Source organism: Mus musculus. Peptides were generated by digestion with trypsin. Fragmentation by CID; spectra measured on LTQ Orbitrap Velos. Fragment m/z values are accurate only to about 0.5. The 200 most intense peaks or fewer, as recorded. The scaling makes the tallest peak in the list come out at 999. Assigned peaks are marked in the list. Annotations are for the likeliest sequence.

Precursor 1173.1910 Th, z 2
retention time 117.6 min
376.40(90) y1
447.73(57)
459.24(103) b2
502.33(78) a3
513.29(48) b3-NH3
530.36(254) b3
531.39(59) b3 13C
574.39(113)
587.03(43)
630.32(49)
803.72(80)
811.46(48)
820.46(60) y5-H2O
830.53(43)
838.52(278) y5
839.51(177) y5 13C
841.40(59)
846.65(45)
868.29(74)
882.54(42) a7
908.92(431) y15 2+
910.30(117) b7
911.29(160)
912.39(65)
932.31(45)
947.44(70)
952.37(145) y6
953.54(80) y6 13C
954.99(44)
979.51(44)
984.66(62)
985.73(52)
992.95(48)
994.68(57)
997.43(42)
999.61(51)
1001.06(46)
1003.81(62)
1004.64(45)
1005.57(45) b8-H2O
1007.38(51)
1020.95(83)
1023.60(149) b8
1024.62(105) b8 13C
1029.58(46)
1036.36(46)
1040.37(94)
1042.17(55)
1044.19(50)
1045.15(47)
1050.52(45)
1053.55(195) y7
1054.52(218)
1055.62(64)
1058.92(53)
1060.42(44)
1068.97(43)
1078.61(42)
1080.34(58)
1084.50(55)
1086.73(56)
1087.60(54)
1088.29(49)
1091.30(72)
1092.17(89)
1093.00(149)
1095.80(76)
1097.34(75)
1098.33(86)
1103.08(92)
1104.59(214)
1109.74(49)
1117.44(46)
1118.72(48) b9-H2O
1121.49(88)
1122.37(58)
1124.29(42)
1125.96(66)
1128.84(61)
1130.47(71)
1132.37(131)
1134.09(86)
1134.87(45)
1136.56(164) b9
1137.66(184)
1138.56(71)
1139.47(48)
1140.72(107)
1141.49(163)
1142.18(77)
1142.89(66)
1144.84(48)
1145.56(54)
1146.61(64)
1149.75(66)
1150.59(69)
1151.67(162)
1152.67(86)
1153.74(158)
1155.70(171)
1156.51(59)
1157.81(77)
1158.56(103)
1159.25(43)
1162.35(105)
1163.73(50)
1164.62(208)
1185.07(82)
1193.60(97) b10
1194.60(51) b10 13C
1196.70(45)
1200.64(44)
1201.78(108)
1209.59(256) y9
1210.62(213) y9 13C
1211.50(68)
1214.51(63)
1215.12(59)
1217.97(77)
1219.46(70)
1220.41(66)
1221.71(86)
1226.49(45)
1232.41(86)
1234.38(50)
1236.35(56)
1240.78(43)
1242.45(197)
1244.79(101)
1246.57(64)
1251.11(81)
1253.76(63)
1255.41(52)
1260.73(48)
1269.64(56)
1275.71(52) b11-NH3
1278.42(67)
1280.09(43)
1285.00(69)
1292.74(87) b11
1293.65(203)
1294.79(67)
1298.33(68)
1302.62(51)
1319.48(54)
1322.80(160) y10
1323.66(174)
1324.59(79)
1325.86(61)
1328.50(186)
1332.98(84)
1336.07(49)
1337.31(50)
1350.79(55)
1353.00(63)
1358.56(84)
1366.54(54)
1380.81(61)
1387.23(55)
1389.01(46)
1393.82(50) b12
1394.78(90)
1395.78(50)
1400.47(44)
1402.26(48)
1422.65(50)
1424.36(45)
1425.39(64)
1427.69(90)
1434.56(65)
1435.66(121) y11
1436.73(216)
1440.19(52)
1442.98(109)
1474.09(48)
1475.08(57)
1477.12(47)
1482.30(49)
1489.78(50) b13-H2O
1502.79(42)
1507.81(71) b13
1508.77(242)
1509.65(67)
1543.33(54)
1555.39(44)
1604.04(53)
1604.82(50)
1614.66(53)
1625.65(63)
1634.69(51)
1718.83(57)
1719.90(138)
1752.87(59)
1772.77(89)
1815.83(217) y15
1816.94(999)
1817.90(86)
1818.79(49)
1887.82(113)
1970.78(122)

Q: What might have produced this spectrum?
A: (+229.16)-TQAPPSVILGVTNPFFAK(+229.16) (99%)

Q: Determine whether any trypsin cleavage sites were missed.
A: Count: 0.

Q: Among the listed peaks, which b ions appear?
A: b2, b3, b7, b8, b9, b10, b11, b12 and b13.

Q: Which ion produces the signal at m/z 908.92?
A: m/z 908.92 = y15 2+; the last 15 residues (PPSVILGVTNPFFAK), charge 2+.

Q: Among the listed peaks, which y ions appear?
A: y1, y5, y6, y7, y9, y10, y11 and y15.